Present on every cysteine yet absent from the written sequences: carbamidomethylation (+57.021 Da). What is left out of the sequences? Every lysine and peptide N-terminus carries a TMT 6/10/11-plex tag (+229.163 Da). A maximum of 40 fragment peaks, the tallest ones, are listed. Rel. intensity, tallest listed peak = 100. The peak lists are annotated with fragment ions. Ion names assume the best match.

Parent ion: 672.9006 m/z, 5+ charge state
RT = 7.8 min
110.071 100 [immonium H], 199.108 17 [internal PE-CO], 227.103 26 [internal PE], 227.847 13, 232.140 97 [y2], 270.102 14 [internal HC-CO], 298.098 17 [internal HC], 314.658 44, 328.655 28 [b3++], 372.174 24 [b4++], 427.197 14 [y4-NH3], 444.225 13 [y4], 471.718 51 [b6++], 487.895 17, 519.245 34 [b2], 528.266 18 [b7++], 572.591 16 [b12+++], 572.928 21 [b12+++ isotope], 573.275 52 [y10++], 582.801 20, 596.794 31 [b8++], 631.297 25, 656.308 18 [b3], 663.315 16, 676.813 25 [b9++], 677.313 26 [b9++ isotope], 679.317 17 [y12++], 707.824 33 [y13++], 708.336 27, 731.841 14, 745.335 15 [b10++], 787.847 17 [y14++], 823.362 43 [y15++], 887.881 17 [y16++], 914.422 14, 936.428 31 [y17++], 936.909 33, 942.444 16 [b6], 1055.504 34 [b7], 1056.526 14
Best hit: CEHSQALHCHPEACGPDATCVNRPDGR (99%)
Calculated monoisotopic mass: 3359.4604 Da
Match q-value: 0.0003
Protein: Basement membrane-specific heparan sulfate proteoglycan core protein (HSPG2, P98160)
Taxon: Homo sapiens
Measured neutral mass: 3359.467 Da
Order not shown by the fragments: C1-E2, Q5-A6, P16-D17, A18-R23, P24-D25, G26-R27

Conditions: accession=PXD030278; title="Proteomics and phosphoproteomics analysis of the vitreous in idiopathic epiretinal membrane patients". The sample analysed here came from Homo sapiens. The digestion used trypsin. The mass spectrometer used was Orbitrap Exploris 480, with HCD as the fragmentation method.